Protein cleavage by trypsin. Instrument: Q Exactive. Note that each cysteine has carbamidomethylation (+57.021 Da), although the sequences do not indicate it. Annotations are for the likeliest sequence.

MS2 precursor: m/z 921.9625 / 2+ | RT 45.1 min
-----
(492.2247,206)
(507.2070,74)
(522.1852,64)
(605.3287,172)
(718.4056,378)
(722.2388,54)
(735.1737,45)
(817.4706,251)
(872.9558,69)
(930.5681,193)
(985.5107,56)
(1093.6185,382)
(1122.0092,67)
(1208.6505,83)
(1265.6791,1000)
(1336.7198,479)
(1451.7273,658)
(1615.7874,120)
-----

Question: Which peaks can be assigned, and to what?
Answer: 605.3287 y5, 718.4056 y6 +L, 817.4706 y7 +V, 930.5681 y8 +L, 1093.6185 y9 +Y, 1208.6505 y10 +D, 1265.6791 y11 +G, 1336.7198 y12 +A, 1451.7273 y13 +D, 507.2070 b4

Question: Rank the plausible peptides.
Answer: DIYDAGDYLVLITTDR
Probability: 99%

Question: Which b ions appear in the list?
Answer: b4.

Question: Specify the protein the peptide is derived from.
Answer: Phosphoribosylaminoimidazole-succinocarboxamide synthase, chloroplastic (PUR7, P38025), residues 116 to 131 (shared; other genes: 1).

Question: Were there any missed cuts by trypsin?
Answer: None were missed.